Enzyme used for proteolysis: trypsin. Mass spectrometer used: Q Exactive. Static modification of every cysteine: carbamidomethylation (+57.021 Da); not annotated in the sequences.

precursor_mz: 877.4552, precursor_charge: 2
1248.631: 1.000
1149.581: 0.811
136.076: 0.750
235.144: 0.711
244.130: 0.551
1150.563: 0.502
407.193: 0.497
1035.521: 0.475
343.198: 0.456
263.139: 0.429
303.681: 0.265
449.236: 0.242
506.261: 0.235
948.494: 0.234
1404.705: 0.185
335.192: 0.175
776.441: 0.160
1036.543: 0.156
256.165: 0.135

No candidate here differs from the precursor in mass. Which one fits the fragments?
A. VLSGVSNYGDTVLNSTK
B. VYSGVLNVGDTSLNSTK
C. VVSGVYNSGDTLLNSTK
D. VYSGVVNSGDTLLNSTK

Candidate D: VYSGVVNSGDTLLNSTK. Count of matched b and y ions: 2 for A, 6 for B, 7 for C and 10 for D.

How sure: very high
Assignments: {"335.192": "y3", "449.236": "y4", "776.441": "y7", "948.494": "y9", "1035.521": "y10", "1149.581": "y11", "1248.631": "y12", "263.139": "b2", "407.193": "b4", "506.261": "b5", "235.144": "a2", "244.130": "SGV internal", "256.165": "GVV internal", "343.198": "SGVV internal", "136.076": "imm. Y"}